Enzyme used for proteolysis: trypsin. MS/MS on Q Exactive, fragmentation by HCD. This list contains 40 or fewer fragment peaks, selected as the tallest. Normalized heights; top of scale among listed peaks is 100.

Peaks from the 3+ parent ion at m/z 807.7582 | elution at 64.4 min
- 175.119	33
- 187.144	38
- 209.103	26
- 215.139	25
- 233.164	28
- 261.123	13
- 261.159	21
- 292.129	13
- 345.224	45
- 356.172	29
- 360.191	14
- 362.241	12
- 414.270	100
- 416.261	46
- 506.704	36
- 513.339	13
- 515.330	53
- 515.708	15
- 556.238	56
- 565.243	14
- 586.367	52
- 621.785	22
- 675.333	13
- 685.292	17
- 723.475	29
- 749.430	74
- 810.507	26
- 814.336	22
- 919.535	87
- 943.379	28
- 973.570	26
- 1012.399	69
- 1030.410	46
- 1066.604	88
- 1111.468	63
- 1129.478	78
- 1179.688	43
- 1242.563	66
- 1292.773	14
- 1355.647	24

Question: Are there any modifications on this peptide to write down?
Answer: No.

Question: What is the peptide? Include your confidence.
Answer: AHFVDDEESVILFLGYAVAGLR (very likely, 90%)

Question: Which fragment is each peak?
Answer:
175.12 y(1)
209.10 b(2)
233.16 int. LF-CO
261.16 int. LF
292.13 int. GYA
345.22 y(3)
356.17 b(3)
416.26 y(4)
506.70 b(9)-H2O²⁺
515.33 y(5)
515.71 b(9)²⁺
556.24 b(10)-H2O²⁺
565.24 b(10)²⁺
586.37 y(6)
621.79 b(11)²⁺
685.29 b(6)
749.43 y(7)
814.34 b(7)
919.54 y(9)
943.38 b(8)
1012.40 b(9)-H2O
1030.41 b(9)
1066.60 y(10)
1111.47 b(10)-H2O
1129.48 b(10)
1179.69 y(11)
1242.56 b(11)
1292.77 y(12)
1355.65 b(12)